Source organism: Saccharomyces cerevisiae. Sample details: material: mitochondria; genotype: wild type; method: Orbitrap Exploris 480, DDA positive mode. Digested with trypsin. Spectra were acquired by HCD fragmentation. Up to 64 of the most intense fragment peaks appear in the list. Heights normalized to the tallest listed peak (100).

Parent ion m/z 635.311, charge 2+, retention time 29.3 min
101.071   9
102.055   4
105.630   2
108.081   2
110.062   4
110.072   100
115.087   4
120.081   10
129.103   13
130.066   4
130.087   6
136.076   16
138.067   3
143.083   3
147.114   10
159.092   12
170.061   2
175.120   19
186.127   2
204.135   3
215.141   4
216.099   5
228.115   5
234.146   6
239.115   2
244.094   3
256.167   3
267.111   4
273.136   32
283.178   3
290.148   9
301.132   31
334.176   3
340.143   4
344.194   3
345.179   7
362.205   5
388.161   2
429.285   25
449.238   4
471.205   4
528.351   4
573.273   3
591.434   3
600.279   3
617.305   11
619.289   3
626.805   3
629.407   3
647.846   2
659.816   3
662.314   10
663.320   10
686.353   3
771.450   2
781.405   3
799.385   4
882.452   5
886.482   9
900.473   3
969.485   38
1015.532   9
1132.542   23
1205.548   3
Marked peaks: y1+ 175.120, y6+ 781.405, y7+ 882.452, y8+ 969.485, y9+ 1132.542, b2+ 301.132, b3+ 388.161, y5-NH3+ 617.305, b4-H2O+ 471.205, a2+ 273.136, internal-QS 216.099, immonium Q 101.071, immonium H 110.072, immonium F 120.081, immonium Y 136.076
Proposed peptide: HYSTFPQSFR
Reliability: 90%
Mods: none; Elemental formula: C59H80N16O16; Calculated mass: 1268.5938 Da; Intensity explained: 56%; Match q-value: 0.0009; Organism: Saccharomyces cerevisiae; Residues the ladder does not order: F5-F9